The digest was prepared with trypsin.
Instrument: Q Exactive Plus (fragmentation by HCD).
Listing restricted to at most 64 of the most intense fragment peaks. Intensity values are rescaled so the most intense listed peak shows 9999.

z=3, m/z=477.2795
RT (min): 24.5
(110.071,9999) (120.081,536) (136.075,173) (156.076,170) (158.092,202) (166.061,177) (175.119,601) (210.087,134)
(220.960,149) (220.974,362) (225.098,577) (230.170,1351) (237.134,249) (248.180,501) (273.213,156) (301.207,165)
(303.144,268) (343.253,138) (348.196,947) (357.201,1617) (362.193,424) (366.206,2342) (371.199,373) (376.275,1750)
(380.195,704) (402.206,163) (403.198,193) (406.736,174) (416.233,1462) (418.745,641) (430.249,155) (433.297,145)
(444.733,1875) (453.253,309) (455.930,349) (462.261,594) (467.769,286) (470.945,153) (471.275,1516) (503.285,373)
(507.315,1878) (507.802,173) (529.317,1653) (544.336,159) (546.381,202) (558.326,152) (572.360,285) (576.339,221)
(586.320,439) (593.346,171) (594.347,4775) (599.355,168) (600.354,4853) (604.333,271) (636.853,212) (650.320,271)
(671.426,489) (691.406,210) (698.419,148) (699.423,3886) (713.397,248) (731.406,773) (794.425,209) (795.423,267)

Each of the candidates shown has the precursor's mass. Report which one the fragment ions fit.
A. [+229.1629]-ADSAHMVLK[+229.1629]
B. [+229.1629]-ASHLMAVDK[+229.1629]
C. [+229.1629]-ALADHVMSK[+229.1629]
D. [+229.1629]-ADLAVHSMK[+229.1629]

Choice D, [+229.1629]-ADLAVHSMK[+229.1629]. Series b and y, matched ions: 4 for A, 2 for B, 5 for C and 13 for D.

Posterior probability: 0.99
Fragment assignments: 376.275 is y1 +K[+229.1629]; 507.315 is y2 +M; 594.347 is y3 +S; 731.406 is y4 +H; 366.206 is y4^2; 507.802 is y7^2 +LAV; 301.207 is b1 +[+229.1629]-A; 416.233 is b2 +D; 529.317 is b3 +L; 600.354 is b4 +A; 699.423 is b5 +V; 418.745 is b6^2 +H; 462.261 is b7^2 +S; 576.339 is y3-H2O; 713.397 is y4-H2O; 357.201 is y4-H2O^2; 406.736 is y5-H2O^2; 453.253 is b7-H2O^2; 273.213 is a1; 572.360 is a4; 671.426 is a5; 471.275 is p-H2O^3; 225.098 is internal HS; 237.134 is internal VH; 110.071 is H immonium; 230.170 is cleaved tag